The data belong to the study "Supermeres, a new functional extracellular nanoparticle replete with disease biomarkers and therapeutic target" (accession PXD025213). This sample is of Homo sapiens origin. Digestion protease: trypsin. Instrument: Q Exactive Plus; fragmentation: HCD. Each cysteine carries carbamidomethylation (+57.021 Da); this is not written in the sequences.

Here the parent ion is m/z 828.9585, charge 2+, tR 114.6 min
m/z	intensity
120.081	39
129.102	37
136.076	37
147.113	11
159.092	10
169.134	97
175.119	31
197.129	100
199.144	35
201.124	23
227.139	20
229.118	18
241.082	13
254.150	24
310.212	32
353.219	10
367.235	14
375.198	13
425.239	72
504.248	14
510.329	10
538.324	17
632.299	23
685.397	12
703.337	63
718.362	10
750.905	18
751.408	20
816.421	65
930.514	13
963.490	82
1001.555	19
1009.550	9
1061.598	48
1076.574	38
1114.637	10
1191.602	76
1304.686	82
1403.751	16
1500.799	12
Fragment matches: y1 +R = 175.119; y3 +AE = 375.198; y5 +QE = 632.299; y6 +A = 703.337; y7 +L = 816.421; y8 +F = 963.490; y9 +L = 1076.574; y10 +D = 1191.602; y11 +L = 1304.686; y12 +V = 1403.751; y13 +P = 1500.799; y13^2+ = 750.905; b3 +GVP = 254.150; b4 +V = 353.219; a2 = 129.102; VP-CO internal = 169.134; VP internal = 197.129; LD-CO internal = 201.124; LD internal = 229.118; PVL internal = 310.212; PVLD internal = 425.239; PVLDL internal = 538.324; PVLDLF internal = 685.397; Imm-F = 120.081; y13^2+ M+1 = 751.408
Top candidate: GVPVLDLFLAQEAER - almost certain
Mods: none
Chemical formula: C75H121N19O23
Explained intensity: 79%
Backbone bonds with an ion: 11 of 14
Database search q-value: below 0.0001
Protein match: Metalloprotease TIKI1 (TRABD2A, Q86V40)
Location: 184-198
Species: Homo sapiens
Order not shown by the fragments: G1-V2, Q11-E12, A13-E14